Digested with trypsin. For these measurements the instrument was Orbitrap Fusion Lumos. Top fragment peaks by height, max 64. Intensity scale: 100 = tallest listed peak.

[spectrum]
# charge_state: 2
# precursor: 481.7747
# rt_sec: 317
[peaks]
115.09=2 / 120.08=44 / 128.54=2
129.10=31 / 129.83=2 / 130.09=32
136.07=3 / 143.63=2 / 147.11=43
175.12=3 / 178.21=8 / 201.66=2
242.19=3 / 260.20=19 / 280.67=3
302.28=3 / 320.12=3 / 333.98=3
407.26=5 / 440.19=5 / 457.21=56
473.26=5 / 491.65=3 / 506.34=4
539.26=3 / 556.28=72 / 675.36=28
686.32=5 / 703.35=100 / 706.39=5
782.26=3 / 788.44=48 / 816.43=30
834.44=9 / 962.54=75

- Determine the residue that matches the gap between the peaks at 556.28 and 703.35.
  The residue matching the gap of 147.07 is phenylalanine (F), residue mass 147.07.

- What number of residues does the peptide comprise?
  The peptide has 8 residues.

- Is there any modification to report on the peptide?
  No, nothing to report.

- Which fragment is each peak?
  y1 +K = 147.11 | y2 +L = 260.20 | y3 +F = 407.26 | y4 +V = 506.34 | b4 = 457.21 | b5 +V = 556.28 | b6 +F = 703.35 | b7 +L = 816.43 | y1-H2O = 129.10 | y1-NH3 = 130.09 | y2-H2O = 242.19 | b4-NH3 = 440.19 | b5-NH3 = 539.26 | b6-NH3 = 686.32 | a6 = 675.36 | a7 = 788.44 | precursor-NH3++ = 473.26 | precursor = 962.54 | F immonium = 120.08

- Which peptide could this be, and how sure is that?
  RNADVFLK
Confidence: probable
Close rivals: none

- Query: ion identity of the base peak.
  The peak at m/z 703.35 is b6: the first 6 residues (RNADVF), charge 1+.

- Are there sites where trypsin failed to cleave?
  1, located after R1.

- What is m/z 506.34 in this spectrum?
  The peak at m/z 506.34 is the ion y4, which here means the last 4 residues (VFLK), charge 1+.

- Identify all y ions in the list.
  y1, y2, y3 and y4.